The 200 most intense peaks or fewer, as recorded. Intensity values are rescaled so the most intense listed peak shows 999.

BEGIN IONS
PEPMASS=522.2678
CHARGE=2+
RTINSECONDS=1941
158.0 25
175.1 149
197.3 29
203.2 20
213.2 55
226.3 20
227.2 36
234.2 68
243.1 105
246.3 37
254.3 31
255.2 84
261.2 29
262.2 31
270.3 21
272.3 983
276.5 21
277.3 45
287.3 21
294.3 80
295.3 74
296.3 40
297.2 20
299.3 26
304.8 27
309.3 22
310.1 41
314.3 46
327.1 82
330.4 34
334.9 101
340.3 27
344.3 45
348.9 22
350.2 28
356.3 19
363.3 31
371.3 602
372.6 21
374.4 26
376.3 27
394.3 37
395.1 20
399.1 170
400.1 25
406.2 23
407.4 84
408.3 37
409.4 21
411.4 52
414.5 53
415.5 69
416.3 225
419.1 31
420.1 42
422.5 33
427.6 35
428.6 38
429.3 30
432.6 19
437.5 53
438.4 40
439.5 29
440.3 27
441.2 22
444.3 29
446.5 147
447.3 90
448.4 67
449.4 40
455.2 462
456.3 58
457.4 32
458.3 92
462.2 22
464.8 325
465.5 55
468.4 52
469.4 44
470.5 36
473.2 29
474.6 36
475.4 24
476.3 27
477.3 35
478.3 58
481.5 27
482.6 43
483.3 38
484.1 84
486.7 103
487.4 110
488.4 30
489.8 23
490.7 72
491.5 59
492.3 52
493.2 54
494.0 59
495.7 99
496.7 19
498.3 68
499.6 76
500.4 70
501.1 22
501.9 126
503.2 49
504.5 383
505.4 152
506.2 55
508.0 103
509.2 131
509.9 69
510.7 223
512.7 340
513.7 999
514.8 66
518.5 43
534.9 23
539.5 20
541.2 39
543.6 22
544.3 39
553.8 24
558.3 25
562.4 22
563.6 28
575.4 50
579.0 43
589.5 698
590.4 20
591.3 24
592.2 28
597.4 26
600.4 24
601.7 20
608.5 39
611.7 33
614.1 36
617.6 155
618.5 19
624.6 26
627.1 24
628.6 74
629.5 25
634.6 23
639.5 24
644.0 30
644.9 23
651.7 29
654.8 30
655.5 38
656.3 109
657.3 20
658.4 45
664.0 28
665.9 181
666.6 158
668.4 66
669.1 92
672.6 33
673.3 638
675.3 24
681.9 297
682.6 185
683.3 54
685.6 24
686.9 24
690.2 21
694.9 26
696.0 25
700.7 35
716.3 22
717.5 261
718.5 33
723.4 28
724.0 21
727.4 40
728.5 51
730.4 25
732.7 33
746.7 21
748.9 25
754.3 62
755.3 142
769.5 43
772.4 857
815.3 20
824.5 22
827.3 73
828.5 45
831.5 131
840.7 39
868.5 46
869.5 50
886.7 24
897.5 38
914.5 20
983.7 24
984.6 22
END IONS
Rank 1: DPNQAFVPR [99%]
Modifications: none; Chemical formula: C46H70N14O14; Mass error: +1.4 ppm; Explained intensity: 44%; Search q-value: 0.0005; Measured neutral mass: 1042.521 Da; Stretches of unproven order: A5-F6
Interpreted peaks:
parent-H2O++: 513.7
y2: 272.3
b7: 772.4
y5: 589.5
b6: 673.3
y3: 371.3
b4: 455.2
y8++: 464.8
y6: 717.5
y7++: 416.3
y1: 175.1
b7-NH3: 755.3
b5-NH3: 509.2
y7: 831.5
b6-NH3: 656.3
y2-NH3: 255.2
b3: 327.1
b4 M+1: 456.3
b2: 213.2
b8: 869.5
b3-NH3: 310.1
y6 M+1: 718.5
b6-NH3 M+1: 657.3
y5 M+1: 590.4

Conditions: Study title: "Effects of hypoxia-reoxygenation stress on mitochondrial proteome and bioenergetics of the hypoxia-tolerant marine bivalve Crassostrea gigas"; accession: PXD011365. Species sampled: Magallana gigas. Recorded for this sample: material: gill mitochondria. Digested with trypsin. Ions fragmented via CID. Low-resolution MS/MS; allow 0.5 m/z on fragment masses.